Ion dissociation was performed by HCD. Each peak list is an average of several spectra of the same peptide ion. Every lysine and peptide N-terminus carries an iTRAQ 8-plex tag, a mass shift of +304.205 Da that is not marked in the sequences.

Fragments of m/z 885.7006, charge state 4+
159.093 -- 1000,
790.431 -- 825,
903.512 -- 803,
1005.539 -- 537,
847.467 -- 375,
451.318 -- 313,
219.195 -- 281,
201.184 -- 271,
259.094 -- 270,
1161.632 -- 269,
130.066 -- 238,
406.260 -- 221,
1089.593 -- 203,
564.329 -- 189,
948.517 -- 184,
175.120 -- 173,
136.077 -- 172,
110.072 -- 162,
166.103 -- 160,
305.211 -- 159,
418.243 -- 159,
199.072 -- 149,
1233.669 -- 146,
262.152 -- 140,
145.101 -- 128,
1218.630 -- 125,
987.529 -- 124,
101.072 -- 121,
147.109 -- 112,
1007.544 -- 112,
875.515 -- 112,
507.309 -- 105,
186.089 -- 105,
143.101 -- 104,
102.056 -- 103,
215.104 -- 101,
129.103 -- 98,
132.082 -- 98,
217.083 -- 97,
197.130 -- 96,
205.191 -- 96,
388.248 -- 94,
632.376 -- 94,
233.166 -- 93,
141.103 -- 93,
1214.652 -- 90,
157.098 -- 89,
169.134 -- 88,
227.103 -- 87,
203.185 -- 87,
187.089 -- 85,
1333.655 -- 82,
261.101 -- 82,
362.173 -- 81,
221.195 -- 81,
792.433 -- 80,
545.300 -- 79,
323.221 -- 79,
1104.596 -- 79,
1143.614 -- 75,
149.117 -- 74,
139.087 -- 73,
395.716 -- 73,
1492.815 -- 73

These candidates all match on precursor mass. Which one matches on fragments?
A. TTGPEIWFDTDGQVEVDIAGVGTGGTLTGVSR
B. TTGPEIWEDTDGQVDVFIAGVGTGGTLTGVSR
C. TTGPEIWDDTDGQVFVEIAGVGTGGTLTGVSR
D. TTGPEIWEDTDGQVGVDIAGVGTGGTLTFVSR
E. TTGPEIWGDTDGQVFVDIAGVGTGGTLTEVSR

Answer: B, TTGPEIWEDTDGQVDVFIAGVGTGGTLTGVSR. A count of matched b and y ions gives 16 for A, 18 for B, 16 for C, 10 for D and 9 for E.

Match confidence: 99%
Explained peaks: {"101.072": "Imm-Q", "102.056": "Imm-E", "129.103": "int GV-CO", "157.098": "int GV", "159.093": "Imm-W", "175.120": "y1", "186.089": "int GQ", "199.072": "int DT-H2O", "215.104": "int VD", "217.083": "int DT", "227.103": "int PE", "262.152": "y2", "305.211": "whole tag", "362.173": "int DVF", "406.260": "b1", "418.243": "y4", "507.309": "b2", "564.329": "b3", "632.376": "y6", "790.431": "b5", "847.467": "y9", "875.515": "a6", "903.512": "b6", "948.517": "y10", "987.529": "y11-H2O", "1005.539": "y11", "1089.593": "b7", "1104.596": "y12", "1143.614": "y13-H2O", "1161.632": "y13", "1214.652": "y14-H2O", "1218.630": "b8", "1333.655": "b9", "1492.815": "y16"}